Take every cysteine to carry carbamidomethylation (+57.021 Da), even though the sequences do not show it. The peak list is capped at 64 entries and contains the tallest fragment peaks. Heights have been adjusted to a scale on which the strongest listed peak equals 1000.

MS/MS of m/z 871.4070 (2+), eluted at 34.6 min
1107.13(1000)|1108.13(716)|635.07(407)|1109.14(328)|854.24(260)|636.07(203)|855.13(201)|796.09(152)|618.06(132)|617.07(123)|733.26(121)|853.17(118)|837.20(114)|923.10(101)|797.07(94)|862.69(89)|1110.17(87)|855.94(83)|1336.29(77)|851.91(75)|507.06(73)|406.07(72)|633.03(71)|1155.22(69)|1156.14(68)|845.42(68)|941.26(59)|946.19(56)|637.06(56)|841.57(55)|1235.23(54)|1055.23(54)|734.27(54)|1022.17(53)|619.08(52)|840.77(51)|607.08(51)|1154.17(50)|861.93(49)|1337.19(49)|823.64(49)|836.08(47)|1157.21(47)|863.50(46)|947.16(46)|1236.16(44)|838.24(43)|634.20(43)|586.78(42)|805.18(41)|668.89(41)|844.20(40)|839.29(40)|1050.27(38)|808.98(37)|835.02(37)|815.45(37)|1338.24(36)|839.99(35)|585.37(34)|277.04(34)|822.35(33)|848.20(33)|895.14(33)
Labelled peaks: 633.03 is y5; 796.09 is y6 +Y; 895.14 is y7 +V; 1107.13 is y9 +PD; 1235.23 is y10 +Q; 1336.29 is y11 +T; 733.26 is y12++ +E; 277.04 is b2 +IY; 406.07 is b3 +E; 507.06 is b4 +T; 635.07 is b5 +Q; 946.19 is b8 +PDV; 617.07 is b5-H2O; 607.08 is a5; 618.06 is b5-NH3 or y10++; 636.07 is b5 isotope; 797.07 is y6 isotope; 1108.13 is y9 isotope; 1236.16 is y10 isotope
Possible peptides:
1) IYETQPDVYNNTER, probability 99%
Molecular formula: C75H112N20O28
Monoisotopic mass: 1740.7955 Da
Mass error: +2.3 ppm
Share of listed intensity explained: 53%
Cleavages seen: 7 of 13
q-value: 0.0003
Precursor neutral mass: 1740.799 Da

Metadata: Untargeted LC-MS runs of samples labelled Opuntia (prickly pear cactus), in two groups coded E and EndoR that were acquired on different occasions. The digest was prepared with trypsin. Fragmented by CID. Expect fragment mass errors of up to 0.5 m/z.